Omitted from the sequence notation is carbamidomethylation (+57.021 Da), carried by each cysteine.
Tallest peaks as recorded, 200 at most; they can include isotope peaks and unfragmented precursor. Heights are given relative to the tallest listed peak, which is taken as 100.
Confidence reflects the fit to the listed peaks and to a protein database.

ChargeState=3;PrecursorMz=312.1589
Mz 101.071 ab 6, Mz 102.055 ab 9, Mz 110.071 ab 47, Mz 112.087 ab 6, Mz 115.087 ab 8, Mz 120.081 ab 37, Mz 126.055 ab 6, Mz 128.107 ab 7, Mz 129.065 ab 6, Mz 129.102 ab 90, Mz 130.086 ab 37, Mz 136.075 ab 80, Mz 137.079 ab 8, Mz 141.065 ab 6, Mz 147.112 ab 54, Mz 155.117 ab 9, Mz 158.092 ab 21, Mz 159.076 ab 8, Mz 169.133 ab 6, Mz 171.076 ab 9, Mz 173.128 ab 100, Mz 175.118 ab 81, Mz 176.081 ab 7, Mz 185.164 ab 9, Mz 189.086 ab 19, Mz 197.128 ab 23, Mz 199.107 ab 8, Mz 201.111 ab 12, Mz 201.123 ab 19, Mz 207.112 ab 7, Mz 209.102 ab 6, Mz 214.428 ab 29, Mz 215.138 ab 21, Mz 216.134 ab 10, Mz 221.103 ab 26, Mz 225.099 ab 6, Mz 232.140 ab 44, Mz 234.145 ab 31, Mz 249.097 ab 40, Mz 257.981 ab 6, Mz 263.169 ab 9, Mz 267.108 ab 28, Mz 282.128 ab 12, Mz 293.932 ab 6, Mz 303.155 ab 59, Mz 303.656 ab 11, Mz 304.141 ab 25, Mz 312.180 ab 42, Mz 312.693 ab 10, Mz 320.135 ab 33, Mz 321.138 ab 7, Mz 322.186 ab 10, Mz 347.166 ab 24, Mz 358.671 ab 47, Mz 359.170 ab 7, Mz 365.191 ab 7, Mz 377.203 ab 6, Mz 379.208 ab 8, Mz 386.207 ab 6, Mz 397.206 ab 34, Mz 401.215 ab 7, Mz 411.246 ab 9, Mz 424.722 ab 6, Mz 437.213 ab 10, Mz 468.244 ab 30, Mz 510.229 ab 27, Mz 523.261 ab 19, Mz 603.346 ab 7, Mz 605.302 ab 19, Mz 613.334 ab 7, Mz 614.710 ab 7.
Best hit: SLEHAYSK 99%
Mods: none; Formula: C41H63N11O14; Theoretical neutral mass: 933.4556 Da; Error: -0.8 ppm; Matched intensity: 52%; Bond coverage: 6 of 7; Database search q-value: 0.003
Interpreted peaks: 102.055 -> imm. E, 110.071 -> imm. H, 129.102 -> y1-H2O, 130.086 -> y1-NH3, 136.075 -> imm. Y, 137.079 -> imm. Y iso1, 147.112 -> y1, 173.128 -> a2, 199.107 -> y3(2+), 201.123 -> b2, 209.102 -> internal HA, 216.134 -> y2-H2O, 234.145 -> y2, 249.097 -> internal EH-H2O, 267.108 -> internal EH, 303.155 -> y5(2+), 303.656 -> y5(2+) iso1, 358.671 -> y6-H2O(2+), 359.170 -> y6-H2O(2+) iso1, 397.206 -> y3, 468.244 -> y4, 605.302 -> y5

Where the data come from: Digestion was done with trypsin. Analysis was carried out on Q Exactive HF.